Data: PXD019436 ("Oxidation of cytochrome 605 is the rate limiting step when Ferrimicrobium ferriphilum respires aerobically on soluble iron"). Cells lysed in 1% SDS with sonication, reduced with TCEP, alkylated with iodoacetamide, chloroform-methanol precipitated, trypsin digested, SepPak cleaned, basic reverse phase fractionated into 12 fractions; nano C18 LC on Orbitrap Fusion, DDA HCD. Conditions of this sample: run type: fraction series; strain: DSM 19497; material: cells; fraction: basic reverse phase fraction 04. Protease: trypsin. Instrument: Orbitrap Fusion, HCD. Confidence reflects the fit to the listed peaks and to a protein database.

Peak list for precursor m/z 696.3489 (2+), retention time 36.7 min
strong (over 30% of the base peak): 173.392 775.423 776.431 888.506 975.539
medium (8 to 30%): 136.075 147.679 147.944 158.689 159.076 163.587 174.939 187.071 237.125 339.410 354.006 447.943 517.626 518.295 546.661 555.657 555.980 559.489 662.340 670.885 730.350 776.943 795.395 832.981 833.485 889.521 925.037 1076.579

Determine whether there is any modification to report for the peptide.
Nope.

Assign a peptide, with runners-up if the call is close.
GEETSLIESLEGK
Probability correct: 99%

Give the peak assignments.
mz,ion
662.340,y6
775.423,y7
888.506,y8
975.539,y9
1076.579,y10
187.071,b2
730.350,b7
159.076,a2

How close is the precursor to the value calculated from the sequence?
The error is +0.4 ppm, given a calculated m/z of 696.3487.